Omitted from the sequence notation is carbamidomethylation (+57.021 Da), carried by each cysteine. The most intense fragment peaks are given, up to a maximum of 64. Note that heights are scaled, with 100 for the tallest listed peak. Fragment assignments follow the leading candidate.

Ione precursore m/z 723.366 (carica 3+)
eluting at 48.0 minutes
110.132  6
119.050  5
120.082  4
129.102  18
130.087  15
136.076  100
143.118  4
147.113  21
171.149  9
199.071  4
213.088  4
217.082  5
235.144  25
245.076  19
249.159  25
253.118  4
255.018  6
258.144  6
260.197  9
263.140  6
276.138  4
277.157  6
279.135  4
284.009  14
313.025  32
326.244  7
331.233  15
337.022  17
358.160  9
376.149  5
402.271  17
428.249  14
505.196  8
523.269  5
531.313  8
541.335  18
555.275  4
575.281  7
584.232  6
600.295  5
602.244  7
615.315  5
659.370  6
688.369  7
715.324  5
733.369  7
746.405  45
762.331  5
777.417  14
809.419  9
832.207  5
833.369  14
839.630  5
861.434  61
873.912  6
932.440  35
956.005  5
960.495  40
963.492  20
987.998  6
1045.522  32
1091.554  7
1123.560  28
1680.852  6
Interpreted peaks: 147.113 = y1 +K; 260.197 = y2 +L; 331.233 = y3 +A; 402.271 = y4 +A; 531.313 = y5 +E; 659.370 = y6 +Q; 746.405 = y7 +S; 861.434 = y8 +D; 960.495 = y9 +V; 1123.560 = y10 +Y; 245.076 = b2 +DE; 358.160 = b3 +L; 505.196 = b4 +M[+15.9949]; 762.331 = b6 +KE; 833.369 = b7 +A; 932.440 = b8 +V; 1045.522 = b9 +L; 523.269 = b9++; 129.102 = y1-H2O; 130.087 = y1-NH3; 217.082 = a2; 235.144 = int YV-CO; 249.159 = int LY-CO; 258.144 = int KE; 263.140 = int YV; 276.138 = int M[+15.9949]K; 277.157 = int LY; 428.249 = int KEAV; 136.076 = imm. Y
Candidate: DELM[+15.9949]KEAVLYVDSQEAALK [firm, 99%]
Mods: oxidation on M4; Chemical formula: C94H154N22O34S; Theoretical neutral mass: 2167.0719 Da; Explained intensity: 68%; Backbone bonds with an ion: 16 of 18; Organism: Homo sapiens; Measured neutral mass: 2167.076 Da

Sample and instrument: Species of origin: Homo sapiens. For these spectra the fragmentation method was HCD.